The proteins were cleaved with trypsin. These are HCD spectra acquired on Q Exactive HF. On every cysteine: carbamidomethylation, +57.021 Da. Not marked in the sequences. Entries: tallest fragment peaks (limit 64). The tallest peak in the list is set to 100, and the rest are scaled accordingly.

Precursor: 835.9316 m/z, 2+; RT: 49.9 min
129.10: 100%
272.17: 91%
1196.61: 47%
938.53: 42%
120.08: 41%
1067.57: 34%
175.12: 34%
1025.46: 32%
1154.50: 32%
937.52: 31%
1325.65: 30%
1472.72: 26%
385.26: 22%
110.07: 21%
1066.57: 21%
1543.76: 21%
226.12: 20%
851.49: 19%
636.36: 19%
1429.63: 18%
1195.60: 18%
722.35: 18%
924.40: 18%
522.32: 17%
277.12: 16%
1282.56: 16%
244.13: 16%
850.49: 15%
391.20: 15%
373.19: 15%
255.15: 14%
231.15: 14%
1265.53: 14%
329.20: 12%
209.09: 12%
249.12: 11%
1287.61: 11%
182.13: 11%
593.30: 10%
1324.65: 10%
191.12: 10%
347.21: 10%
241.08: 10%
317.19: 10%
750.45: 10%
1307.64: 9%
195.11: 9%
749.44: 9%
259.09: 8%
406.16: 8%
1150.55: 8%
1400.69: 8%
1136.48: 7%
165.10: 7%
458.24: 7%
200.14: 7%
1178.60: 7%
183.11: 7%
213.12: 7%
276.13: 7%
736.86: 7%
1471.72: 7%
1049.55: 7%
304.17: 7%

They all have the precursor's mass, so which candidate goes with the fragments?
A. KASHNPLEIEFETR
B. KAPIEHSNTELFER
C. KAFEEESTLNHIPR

KAFEEESTLNHIPR, labeled C.

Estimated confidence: high
Interpreted peaks:
| m/z | ion |
|---|---|
| 272.17 | y2 |
| 120.08 | imm F |
| 175.12 | y1 |
| 937.52 | y8 |
| 385.26 | y3 |
| 110.07 | imm H |
| 1066.57 | y9 |
| 636.36 | y5 |
| 1195.60 | y10 |
| 522.32 | y4 |
| 850.49 | y7 |
| 255.15 | y2-NH3 |
| 329.20 | b3-H2O |
| 182.13 | b2-H2O |
| 1324.65 | y11 |
| 347.21 | b3 |
| 749.44 | y6 |
| 406.16 | FEE internal |
| 458.24 | b4-H2O |
| 200.14 | b2 |
| 183.11 | b2-NH3 |
| 1471.72 | y12 |